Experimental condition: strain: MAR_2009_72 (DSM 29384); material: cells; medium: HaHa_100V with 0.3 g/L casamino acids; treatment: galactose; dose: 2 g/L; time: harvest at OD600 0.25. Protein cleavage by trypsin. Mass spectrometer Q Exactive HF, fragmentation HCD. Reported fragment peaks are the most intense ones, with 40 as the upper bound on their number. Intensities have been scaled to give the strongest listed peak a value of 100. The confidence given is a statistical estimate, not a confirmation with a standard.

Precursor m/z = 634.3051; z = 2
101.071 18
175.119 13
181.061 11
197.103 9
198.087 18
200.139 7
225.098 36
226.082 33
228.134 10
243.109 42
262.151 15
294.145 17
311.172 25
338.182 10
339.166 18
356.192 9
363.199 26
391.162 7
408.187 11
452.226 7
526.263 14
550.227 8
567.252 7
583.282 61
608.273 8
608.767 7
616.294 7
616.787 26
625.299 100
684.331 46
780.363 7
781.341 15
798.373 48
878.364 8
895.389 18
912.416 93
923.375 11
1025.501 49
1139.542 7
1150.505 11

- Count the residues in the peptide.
  Residues: 11.

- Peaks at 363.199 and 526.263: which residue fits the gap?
  With a residue mass of 163.063, tyrosine (Y) matches the gap of 163.064.

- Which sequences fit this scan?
  QNINNTGYTSR - confident

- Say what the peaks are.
  m/z 175.119: y1
m/z 262.151: y2
m/z 363.199: y3
m/z 526.263: y4
m/z 583.282: y5
m/z 684.331: y6
m/z 798.373: y7
m/z 912.416: y8
m/z 1025.501: y9
m/z 1139.542: y10
m/z 243.109: b2
m/z 356.192: b3
m/z 780.363: y7-H2O
m/z 781.341: y7-NH3
m/z 895.389: y8-NH3
m/z 225.098: b2-H2O
m/z 226.082: b2-NH3
m/z 338.182: b3-H2O
m/z 339.166: b3-NH3
m/z 452.226: b4-H2O
m/z 567.252: b5-NH3
m/z 101.071: a1
m/z 625.299: precursor-H2O++
m/z 200.139: internal NI-CO
m/z 228.134: internal NI

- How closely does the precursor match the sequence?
  We calculate m/z 634.3049, so the error is +0.3 ppm.

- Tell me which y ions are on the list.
  y1, y2, y3, y4, y5, y6, y7, y8, y9 and y10.